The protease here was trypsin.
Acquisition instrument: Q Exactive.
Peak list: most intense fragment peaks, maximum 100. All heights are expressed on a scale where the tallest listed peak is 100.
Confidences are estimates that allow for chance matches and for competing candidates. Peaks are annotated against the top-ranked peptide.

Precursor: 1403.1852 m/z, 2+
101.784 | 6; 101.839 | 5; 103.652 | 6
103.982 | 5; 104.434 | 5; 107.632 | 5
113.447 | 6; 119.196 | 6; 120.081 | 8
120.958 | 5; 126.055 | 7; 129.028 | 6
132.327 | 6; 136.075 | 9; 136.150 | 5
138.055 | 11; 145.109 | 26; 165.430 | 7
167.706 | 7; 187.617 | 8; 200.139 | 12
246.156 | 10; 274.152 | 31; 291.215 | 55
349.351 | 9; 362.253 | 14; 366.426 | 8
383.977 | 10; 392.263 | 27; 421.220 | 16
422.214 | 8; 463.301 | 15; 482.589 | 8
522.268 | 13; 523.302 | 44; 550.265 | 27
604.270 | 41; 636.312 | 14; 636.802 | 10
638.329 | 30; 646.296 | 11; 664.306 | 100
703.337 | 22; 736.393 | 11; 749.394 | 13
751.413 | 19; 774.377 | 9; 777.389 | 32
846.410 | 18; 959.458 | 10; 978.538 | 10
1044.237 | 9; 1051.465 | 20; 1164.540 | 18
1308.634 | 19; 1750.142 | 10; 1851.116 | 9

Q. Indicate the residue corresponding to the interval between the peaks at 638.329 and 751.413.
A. A residue mass of 113.084, that of leucine or isoleucine (L/I), matches the observed gap of 113.084.

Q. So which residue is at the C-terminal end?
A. Residue: lysine (K).

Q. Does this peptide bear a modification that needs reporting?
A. Yes, the peptide bears an iTRAQ 4-plex tag on the N-terminus, carbamidomethylation on C6 and an iTRAQ 4-plex tag on K21.

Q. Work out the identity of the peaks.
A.
291.215 → y1
392.263 → y2
523.302 → y3
638.329 → y4
751.413 → y5
978.538 → y7
274.152 → b1
421.220 → b2
550.265 → b3
664.306 → b4
777.389 → b5
1051.465 → b7
1164.540 → b8
646.296 → b4-H2O
246.156 → a1
522.268 → a3
636.312 → a4
749.394 → a5
120.081 → imm. F
136.075 → imm. Y
145.109 → intact tag

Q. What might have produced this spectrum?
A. [iTRAQ4plex]-EFENIC[Carbamidomethyl]NLYGLDSQNIIDMTK[iTRAQ4plex], very strong, 99%

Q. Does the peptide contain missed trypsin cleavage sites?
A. Zero.

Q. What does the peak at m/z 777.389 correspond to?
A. Assignment for m/z 777.389: b5, i.e. the first 5 residues (EFENI), charge 1+.

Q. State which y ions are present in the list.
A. y1, y2, y3, y4, y5 and y7.

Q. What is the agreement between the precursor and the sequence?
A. m/z (calc) = 1403.1875; error = -1.6 ppm.